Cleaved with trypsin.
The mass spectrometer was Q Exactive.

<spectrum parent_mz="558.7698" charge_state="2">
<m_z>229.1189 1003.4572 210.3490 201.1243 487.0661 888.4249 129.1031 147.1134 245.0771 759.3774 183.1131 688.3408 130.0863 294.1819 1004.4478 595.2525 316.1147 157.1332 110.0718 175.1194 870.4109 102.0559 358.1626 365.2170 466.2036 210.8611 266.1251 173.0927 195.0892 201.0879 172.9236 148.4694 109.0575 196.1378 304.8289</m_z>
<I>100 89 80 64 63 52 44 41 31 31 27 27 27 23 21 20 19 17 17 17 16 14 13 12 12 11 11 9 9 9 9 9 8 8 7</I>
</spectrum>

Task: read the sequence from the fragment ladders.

At charge 2+, a precursor m/z of 558.7698 gives a neutral mass of 1115.525 Da.

The y ladder begins at 19.018 (water plus a proton) and is read from the C-terminus:
y1 147.1134: +128.0956 = K
y2 294.1819: +147.0685 = F
y3 365.2170: +71.0351 = A
y 688.3408: +323.1238 = a gap, perhaps H + W
y 759.3774: +71.0366 = A
y 888.4249: +129.0475 = E
y 1003.4572: +115.0323 = D
Step from the last y ion to MH+: 113.08 = L/I

b ions: N-terminus first, starting mass one proton (1.007):
b2 229.1189: +228.1116 = a gap, perhaps D + L/I, or E + V, or M + P
b3 358.1626: +129.0437 = E

So far the sequence reads LDEA[323.1238]AFK, with masses in place of the unread parts. Any L could be I.

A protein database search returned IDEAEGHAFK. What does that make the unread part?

- EGH: calculated 323.123, observed 323.1238
Total: 1115.525 Da calculated, 1115.525 Da from the precursor.

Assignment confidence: almost certain
Explained peaks: 102.0559: immonium E, 110.0718: immonium H, 129.1031: y1-H2O, 130.0863: y1-NH3, 147.1134: y1, 173.0927: int EA-CO, 195.0892: int GH, 201.0879: int EA, 201.1243: a2, 229.1189: b2, 245.0771: int DE, 266.1251: int GHA, 294.1819: y2, 316.1147: int DEA, 358.1626: b3, 365.2170: y3, 688.3408: y6, 759.3774: y7, 870.4109: y8-H2O, 888.4249: y8, 1003.4572: y9